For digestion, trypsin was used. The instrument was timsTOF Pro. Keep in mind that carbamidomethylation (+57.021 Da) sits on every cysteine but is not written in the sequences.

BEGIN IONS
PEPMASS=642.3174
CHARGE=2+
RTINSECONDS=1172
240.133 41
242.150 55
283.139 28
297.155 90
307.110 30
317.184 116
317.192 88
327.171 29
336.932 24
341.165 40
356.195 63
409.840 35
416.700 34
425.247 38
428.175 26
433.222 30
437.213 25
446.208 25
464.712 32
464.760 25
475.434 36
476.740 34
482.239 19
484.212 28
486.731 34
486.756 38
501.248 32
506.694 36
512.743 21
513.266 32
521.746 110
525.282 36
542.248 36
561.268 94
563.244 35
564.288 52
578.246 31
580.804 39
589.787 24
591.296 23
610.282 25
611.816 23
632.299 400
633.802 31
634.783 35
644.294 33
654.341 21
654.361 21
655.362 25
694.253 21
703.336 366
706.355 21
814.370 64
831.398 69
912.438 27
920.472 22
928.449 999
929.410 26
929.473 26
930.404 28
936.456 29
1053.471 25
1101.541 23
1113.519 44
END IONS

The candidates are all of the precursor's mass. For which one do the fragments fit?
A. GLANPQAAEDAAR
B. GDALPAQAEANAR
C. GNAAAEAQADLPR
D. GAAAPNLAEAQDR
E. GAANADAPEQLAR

The peptide is GLANPQAAEDAAR (A).

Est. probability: 0.99
Ions assigned: b3 = 242.150 | internal-ANP = 283.139 | internal-PQA = 297.155 | y3 = 317.192 | b4 = 356.195 | y10-18^2 = 512.743 | y10^2 = 521.746 | y5 = 561.268 | b6-17 = 564.288 | y6 = 632.299 | p-17^2 = 633.802 | y7 = 703.336 | b8-17 = 706.355 | y8-17 = 814.370 | y8 = 831.398 | y9 = 928.449 | y11 = 1113.519